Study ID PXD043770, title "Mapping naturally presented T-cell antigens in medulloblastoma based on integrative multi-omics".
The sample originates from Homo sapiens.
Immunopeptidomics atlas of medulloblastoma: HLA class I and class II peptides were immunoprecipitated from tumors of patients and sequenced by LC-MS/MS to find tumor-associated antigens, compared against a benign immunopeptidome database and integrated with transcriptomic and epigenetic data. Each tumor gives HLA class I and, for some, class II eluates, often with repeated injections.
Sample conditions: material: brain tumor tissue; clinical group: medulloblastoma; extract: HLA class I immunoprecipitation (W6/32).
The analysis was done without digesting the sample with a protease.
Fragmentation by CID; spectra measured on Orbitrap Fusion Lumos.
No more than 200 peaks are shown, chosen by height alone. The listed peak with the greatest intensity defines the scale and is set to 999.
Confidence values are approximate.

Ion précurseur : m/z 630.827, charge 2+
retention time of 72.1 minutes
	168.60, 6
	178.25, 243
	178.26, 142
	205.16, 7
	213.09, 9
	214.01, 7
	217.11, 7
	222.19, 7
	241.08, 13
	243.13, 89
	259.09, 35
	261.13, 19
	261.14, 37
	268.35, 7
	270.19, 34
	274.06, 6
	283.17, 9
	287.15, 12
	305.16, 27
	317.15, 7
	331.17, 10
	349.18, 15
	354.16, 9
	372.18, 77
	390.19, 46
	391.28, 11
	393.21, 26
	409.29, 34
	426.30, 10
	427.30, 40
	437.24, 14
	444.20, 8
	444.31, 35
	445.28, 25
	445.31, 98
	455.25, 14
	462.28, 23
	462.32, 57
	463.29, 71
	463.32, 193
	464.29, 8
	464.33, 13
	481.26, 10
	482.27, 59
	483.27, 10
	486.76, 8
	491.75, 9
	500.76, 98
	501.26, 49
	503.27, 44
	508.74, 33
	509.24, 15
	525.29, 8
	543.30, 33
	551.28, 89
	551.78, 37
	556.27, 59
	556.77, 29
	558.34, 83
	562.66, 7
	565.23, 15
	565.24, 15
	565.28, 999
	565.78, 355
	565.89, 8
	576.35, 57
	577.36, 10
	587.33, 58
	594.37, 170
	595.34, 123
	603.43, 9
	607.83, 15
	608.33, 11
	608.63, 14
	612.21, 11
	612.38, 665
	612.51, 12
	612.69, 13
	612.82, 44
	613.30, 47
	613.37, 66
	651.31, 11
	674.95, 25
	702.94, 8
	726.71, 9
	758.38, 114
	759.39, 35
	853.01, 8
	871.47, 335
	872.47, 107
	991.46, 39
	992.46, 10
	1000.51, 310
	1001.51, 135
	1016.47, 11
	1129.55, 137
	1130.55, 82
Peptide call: RLPDFEIEEL (99%)
Mods: none | Calculated mass: 1259.6398 Da | Matched intensity: 53% | Cleavages seen: 6 of 9 | Source protein: Chromatin remodeling regulator CECR2 (CECR2, Q9BXF3) | Organism: Homo sapiens | Neutral mass: 1259.639 Da
Matched peaks:
261.14,y2 +EL
390.19,y3 +E
503.27,y4 +I
991.46,y8
270.19,b2 +RL
482.27,b4 +PD
758.38,b6 +FE
871.47,b7 +I
1000.51,b8 +E
500.76,b8++
1129.55,b9 +E
565.28,b9++
243.13,y2-H2O
372.18,y3-H2O
491.75,b8-H2O++
556.27,b9-H2O++
213.09,PD internal
241.08,EE-H2O internal
259.09,EE internal
483.27,b4 iso1
501.26,b8++ iso1
556.77,b9-H2O++ iso1
565.78,b9++ iso1
759.39,b6 iso1
872.47,b7 iso1
992.46,y8 iso1
1001.51,b8 iso1
1130.55,b9 iso1